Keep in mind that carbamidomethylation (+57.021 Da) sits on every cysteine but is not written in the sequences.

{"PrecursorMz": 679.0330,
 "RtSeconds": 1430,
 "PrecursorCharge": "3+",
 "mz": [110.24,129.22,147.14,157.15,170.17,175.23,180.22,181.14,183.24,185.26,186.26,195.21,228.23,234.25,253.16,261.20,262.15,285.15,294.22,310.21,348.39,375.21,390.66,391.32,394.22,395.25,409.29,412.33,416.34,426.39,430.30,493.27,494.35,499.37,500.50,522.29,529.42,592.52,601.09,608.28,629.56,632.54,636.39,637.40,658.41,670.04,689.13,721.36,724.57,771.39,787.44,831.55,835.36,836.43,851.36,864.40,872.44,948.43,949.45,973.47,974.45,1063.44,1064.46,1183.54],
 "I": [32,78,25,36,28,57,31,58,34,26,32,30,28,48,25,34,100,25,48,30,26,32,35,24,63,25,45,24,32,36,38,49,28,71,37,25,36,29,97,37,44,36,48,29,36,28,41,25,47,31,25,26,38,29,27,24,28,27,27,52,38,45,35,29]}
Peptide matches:
#1 NM[+15.9949]INVALNNGTLQHPVKGV (0.80)
#2 something else (0.20)
Measured neutral mass: 2034.077 Da
Annotated peaks: imm(H) at 110.24, y2-H2O+ at 157.15, y2+ at 175.23, a2+ at 234.25, b2+ at 262.15, y3-H2O+ at 285.15, b3+ at 375.21, y5+ at 499.37, b10++ at 529.42, y12++ at 632.54, y6+ at 636.39, y13++ at 689.13, y14++ at 724.57

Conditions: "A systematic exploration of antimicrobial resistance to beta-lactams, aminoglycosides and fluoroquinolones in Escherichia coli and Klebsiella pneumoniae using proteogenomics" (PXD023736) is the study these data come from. Taxonomy: Escherichia coli. Conditions of this sample: material: cell pellet; medium: Mueller-Hinton II broth; time: overnight culture. The peptides result from digestion with trypsin. Mass spectrometer: Orbitrap Fusion Lumos. Fragmentation method: HCD. Fragments were measured at unit resolution, so match them within 0.5 m/z.